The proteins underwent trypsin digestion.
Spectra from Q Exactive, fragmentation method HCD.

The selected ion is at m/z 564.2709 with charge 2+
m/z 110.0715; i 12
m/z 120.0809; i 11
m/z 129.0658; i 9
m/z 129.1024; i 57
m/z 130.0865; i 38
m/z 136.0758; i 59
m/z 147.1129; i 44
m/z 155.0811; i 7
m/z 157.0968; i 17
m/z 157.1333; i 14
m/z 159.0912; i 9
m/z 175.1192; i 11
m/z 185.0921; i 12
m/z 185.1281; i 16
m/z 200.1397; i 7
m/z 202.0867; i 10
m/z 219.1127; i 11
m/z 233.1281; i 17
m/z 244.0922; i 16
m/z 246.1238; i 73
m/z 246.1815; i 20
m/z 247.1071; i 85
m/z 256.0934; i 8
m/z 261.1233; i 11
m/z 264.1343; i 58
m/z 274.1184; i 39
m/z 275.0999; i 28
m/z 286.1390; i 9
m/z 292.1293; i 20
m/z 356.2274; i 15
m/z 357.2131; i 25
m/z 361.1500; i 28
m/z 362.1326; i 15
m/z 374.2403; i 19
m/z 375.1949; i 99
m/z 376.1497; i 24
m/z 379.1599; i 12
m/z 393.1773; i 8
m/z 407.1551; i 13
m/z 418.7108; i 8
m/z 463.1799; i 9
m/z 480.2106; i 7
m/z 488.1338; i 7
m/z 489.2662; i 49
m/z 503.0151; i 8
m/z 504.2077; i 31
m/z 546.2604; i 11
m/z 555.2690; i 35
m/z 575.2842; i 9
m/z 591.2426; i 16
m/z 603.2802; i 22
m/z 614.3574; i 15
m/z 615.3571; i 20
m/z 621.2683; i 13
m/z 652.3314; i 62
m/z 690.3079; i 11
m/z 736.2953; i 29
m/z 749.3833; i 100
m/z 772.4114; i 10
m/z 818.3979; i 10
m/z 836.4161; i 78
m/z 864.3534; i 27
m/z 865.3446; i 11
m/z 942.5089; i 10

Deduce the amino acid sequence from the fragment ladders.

The uncharged mass of the precursor at m/z 564.2709 (2+) is 1126.527 Da.

Series: y; read from: C-terminus; start: water plus a proton (19.018):
y1 147.1129: +128.0951 = K
y2 246.1815: +99.0686 = V
y3 374.2403: +128.0588 = Q
y4 489.2662: +115.0259 = D
y5 652.3314: +163.0652 = Y
y6 749.3833: +97.0519 = P
y7 836.4161: +87.0328 = S
Delta mass, final y ion to intact peptide (MH+): 291.12 = a gap that may be Q + Y (this step gives no order)

The b series goes from the N-terminus, and its starting value is a proton (1.007):
b2 292.1293: +291.1220 = a gap that may be Q + Y (this step gives no order)
b3 379.1599: +87.0306 = S

Partial sequence: [291.1220 Da]SPYDQVK.

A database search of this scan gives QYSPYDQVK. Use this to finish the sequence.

291.1220: QY, 291.122 by calculation
Peptide mass: 1126.529 Da (calculated).

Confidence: almost certain
Matched peaks:
y1	147.1129
y2	246.1815
y3	374.2403
y4	489.2662
y5	652.3314
y6	749.3833
y6++	375.1949
y7	836.4161
y7++	418.7108
b2	292.1293
b3	379.1599
y1-H2O	129.1024
y1-NH3	130.0865
y3-H2O	356.2274
y3-NH3	357.2131
y7-H2O	818.3979
b2-H2O	274.1184
b2-NH3	275.0999
b3-H2O	361.1500
b3-NH3	362.1326
b5-H2O	621.2683
b6-H2O	736.2953
b7-H2O	864.3534
b7-NH3	865.3446
a2	264.1343
prec-H2O++	555.2690
internal SP-CO	157.0968
internal SP	185.0921
internal PY-CO	233.1281
internal DQ	244.0922
internal PY	261.1233
internal PYD	376.1497
internal YDQ	407.1551
internal SPYD	463.1799
internal PYDQ	504.2077
internal PYDQV	603.2802
Y immonium	136.0758